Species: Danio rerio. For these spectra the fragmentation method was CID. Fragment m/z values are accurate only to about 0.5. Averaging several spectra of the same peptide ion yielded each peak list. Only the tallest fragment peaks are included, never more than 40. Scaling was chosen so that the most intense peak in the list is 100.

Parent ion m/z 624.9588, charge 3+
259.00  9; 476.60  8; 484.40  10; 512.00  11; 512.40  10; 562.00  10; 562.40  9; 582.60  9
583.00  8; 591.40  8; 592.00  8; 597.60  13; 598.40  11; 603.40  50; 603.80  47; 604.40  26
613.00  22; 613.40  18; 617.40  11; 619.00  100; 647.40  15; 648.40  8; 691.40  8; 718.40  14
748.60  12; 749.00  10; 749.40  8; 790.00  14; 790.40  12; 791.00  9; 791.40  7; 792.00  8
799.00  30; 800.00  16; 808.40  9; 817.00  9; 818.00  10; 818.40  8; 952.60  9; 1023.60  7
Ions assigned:
476.60 y8^2
484.40 y4
512.40 y9^2
562.00 y10^2
619.00 precursor-H2O^3
647.40 y5
648.40 y5 M+1
691.40 y12^2
718.40 y6
748.60 y13^2
799.00 y14^2
952.60 y8
1023.60 y9
Sequence: M[+15.9949]ETNMQVASFAYSHIK
How sure: 0.99
Molecular formula: C81H125N21O26S2; Calculated monoisotopic mass: 1871.8546 Da; Matched intensity: 39%